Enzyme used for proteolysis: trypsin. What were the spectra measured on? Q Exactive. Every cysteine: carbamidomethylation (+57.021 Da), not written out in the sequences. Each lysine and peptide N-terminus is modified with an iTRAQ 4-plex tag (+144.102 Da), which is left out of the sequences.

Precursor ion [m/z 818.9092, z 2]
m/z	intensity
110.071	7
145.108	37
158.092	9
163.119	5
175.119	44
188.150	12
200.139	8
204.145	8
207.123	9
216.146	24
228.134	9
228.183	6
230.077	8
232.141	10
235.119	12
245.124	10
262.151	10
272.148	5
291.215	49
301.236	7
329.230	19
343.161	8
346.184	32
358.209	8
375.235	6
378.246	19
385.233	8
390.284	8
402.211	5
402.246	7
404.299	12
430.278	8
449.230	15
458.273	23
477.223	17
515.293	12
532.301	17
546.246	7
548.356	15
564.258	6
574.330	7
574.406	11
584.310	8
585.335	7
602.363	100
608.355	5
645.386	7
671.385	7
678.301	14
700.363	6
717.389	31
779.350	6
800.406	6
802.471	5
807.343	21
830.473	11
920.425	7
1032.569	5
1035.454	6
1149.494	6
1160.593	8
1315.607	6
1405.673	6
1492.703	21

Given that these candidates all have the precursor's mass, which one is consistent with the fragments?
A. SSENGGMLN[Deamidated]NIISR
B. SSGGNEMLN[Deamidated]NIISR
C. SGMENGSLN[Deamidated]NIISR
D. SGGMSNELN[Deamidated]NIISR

The answer is SGGMSNELN[Deamidated]NIISR, option D. The matched b and y ions number 12 for A, 12 for B, 12 for C and 17 for D.

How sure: 0.99
Peak labels: cleaved tag = 145.108 | y1-NH3 = 158.092 | y1 = 175.119 | int NI-CO = 200.139 | a1 = 204.145 | int NI = 228.134 | int N[Deamidated]N = 230.077 | b1 = 232.141 | y2-NH3 = 245.124 | y2 = 262.151 | int LN[Deamidated]N = 343.161 | b3 = 346.184 | y3-NH3 = 358.209 | y3 = 375.235 | a4 = 449.230 | b4 = 477.223 | b5-H2O = 546.246 | b5 = 564.258 | y5-NH3 = 585.335 | y5 = 602.363 | b6 = 678.301 | y6-NH3 = 700.363 | y6 = 717.389 | a7 = 779.350 | b7 = 807.343 | y7 = 830.473 | b8 = 920.425 | b9 = 1035.454 | b10 = 1149.494 | y10 = 1160.593 | y13 = 1405.673